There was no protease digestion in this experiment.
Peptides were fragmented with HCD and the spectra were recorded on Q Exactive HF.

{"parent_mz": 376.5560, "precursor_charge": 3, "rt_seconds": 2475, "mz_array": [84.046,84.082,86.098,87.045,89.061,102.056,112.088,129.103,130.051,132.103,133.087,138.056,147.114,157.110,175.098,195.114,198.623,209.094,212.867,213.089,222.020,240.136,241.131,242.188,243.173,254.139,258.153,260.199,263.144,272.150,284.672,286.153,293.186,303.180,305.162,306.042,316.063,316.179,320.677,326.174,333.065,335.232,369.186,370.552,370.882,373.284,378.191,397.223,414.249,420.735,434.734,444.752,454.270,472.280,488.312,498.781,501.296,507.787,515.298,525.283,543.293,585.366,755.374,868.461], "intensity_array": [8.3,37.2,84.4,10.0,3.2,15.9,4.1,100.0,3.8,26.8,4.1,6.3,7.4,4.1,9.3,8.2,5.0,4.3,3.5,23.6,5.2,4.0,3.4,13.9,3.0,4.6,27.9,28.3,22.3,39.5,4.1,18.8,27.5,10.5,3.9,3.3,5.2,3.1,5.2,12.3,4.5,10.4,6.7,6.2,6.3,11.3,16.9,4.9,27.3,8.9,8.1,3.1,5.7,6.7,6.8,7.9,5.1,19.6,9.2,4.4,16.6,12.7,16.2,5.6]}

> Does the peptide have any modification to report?
No modifications to list.

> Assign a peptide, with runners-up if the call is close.
REKEPDLKL
Confidence: 99%

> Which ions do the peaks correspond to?
y1 +L 132.103 | y2 +K 260.199 | y3 +L 373.284 | y4 +D 488.312 | y5 +P 585.366 | y5++ 293.186 | b2 +RE 286.153 | b3 +K 414.249 | b4 +E 543.293 | b4++ 272.150 | b5++ +P 320.677 | b6 +D 755.374 | b6++ 378.191 | b7 +L 868.461 | b7++ 434.734 | b8++ +K 498.781 | y2-H2O 242.188 | y2-NH3 243.173 | y5-NH3++ 284.672 | b3-NH3 397.223 | b3-H2O++ 198.623 | b4-H2O 525.283 | b4-H2O++ 263.144 | b6-H2O++ 369.186 | a4 515.298 | parent-H2O+++ 370.552 | parent-NH3+++ 370.882 | int(PD) 213.089 | int(PDL) 326.174 | int(PDLK) 454.270 | immonium E-H2O 84.046 | immonium K-NH3 84.082 | immonium L/I 86.098 | immonium E 102.056 | immonium R-NH3 112.088

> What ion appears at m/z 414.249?
For m/z 414.249, the assignment is b3: the first 3 residues (REK), charge 1+.

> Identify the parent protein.
Calcineurin-binding protein cabin-1 (CABIN1, Q9Y6J0), residues 253 to 261.